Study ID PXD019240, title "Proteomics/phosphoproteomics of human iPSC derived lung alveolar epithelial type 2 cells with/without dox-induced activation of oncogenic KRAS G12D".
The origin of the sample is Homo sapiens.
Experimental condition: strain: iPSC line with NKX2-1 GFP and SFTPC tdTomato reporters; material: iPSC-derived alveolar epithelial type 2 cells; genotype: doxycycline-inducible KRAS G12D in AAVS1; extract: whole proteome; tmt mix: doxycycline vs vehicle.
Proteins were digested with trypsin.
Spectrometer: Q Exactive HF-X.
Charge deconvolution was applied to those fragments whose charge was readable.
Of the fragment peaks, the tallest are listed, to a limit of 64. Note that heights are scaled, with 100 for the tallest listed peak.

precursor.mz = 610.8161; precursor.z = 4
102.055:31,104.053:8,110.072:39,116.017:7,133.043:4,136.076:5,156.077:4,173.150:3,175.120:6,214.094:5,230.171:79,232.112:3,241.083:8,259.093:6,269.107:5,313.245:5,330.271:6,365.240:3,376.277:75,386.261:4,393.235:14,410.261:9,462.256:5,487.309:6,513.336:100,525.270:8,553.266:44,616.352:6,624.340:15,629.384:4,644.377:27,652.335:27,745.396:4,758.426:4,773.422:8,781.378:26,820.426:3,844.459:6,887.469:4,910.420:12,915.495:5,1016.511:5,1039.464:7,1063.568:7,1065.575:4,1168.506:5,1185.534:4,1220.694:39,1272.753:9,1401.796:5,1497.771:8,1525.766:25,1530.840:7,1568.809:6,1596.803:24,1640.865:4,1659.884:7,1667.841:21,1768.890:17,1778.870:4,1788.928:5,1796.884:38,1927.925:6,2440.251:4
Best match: (+229.16)-YC(+57.02)VEEEEK(+229.16)AAEMHK(+229.16)
How sure: confident
Alternative assignments: none in contention
Elemental formula: C97[13C]12H173N22[15N]3O33S2
Calculated monoisotopic mass: 2439.2383 Da
Precursor mass error: -1.2 ppm
Share of listed intensity explained: 85%
Bond coverage: 13 of 13
Protein: General transcription factor II-I (GTF2I, P78347)
What each peak is:
513.34  y2+
230.17  tag ion
376.28  y1+
553.27  b2+
110.07  Imm-H
1796.88  b11+
102.06  Imm-E
644.38  y3+
652.34  b3+
781.38  b4+
1525.77  b8+
1596.80  b9+
1667.84  b10+
1768.89  a11+
624.34  a3+
393.24  b1+
910.42  b5+
1272.75  y7+
104.05  Imm-M
241.08  int EE-H2O
1497.77  a8+
773.42  y4+
525.27  a2+
1039.46  b6+
1530.84  y9+
1659.88  y10+
487.31  int EK(+229.16)
259.09  int EE
1568.81  a9+
1927.93  b12+
616.35  int EEK(+229.16)
844.46  y5+
1401.80  y8+
1168.51  b7+
915.50  y6+
136.08  Imm-Y
1788.93  y11+
269.11  int MH
133.04  Imm-C(cam)
629.38  int EK(+229.16)AA
745.40  int EEEK(+229.16)
2440.25  precursor+
1778.87  b11-H2O+
365.24  a1+